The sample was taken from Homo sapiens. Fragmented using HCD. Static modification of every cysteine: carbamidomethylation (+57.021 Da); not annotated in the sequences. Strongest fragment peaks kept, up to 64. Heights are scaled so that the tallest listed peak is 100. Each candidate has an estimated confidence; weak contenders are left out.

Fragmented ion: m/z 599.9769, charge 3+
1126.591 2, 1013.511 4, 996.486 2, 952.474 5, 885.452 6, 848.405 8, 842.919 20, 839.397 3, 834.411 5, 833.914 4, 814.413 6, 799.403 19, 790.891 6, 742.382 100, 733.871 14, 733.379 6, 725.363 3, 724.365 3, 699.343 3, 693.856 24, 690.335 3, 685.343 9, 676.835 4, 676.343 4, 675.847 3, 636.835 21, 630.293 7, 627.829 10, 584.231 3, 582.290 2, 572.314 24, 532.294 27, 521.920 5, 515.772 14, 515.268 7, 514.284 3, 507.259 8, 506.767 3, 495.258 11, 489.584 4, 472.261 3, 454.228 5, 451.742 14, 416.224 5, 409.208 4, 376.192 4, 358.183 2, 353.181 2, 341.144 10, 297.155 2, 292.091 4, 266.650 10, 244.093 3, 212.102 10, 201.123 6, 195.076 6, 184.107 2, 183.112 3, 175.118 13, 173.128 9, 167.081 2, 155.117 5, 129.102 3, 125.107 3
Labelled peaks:
- a2, 173.128
- y1, 175.118
- b2-H2O, 183.112
- internal NP-CO, 184.107
- b2, 201.123
- internal NP, 212.102
- internal NE, 244.093
- y4++, 266.650
- b3-H2O, 297.155
- internal PNE, 341.144
- internal SNR, 358.183
- y7++, 416.224
- y8++, 451.742
- internal PNEL, 454.228
- y13+++, 495.258
- y9-H2O++, 506.767
- y9-NH3++, 507.259
- y4-H2O, 514.284
- y4-NH3, 515.268
- y9++, 515.772
- y4, 532.294
- y10++, 572.314
- internal PNELQ, 582.290
- y11-H2O++, 627.829
- y5-NH3, 630.293
- y11++, 636.835
- y12-NH3++, 685.343
- y12++, 693.856
- y13-H2O++, 733.379
- y13-NH3++, 733.871
- y13++, 742.382
- y14-NH3++, 790.891
- y14++, 799.403
- y7-NH3, 814.413
- y15-H2O++, 833.914
- y15-NH3++, 834.411
- y15++, 842.919
- y8-NH3, 885.452
- y9-NH3, 1013.511
- y10-NH3, 1126.591
Candidates: {"LSNPNELQAAIDSNRR": "99%"}
PTMs: none | Monoisotopic mass: 1796.9129 Da | Protein's organism: Homo sapiens | Precursor neutral mass: 1796.909 Da